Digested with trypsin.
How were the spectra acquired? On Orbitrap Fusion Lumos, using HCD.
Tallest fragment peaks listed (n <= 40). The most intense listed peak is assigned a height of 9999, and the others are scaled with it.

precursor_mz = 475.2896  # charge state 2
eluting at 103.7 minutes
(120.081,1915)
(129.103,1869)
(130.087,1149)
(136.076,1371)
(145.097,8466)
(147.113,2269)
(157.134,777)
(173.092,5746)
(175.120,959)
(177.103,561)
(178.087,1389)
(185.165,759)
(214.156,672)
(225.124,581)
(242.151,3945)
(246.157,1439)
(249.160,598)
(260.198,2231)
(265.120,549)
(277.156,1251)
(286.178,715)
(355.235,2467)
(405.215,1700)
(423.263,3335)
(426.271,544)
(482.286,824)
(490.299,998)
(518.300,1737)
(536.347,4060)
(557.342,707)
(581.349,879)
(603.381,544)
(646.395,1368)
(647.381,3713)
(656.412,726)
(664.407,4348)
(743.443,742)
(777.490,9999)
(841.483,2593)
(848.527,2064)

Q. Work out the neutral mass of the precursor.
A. With 1.00728 as the proton mass, (m/z − 1.00728) × 2 = 948.565 Da.

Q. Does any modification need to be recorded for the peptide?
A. Negative.

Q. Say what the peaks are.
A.
147.113 → y1 +K
260.198 → y2 +L
423.263 → y3 +Y
536.347 → y4 +L
664.407 → y5 +Q
777.490 → y6 +L
848.527 → y7 +A
173.092 → b2 +TA
286.178 → b3 +L
129.103 → y1-18
130.087 → y1-17
647.381 → y5-17
145.097 → a2
214.156 → internal LQ-28
242.151 → internal LQ
249.160 → internal LY-28
277.156 → internal LY
355.235 → internal LQL
405.215 → internal QLY
426.271 → internal ALQL
518.300 → internal LQLY
136.076 → imm Y

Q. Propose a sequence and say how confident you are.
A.
#1 TALQLYLK: confident, 99%

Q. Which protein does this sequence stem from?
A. 26S proteasome non-ATPase regulatory subunit 2 (rpn-1, Q9GZH5), residues 238 to 245.

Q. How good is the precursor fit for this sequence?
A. The m/z calculates to 475.2895, so the error is +0.2 ppm.

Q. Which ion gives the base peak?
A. That's y6 at m/z 777.490, in other words the last 6 residues (LQLYLK), charge 1+.

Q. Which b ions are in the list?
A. b2 and b3.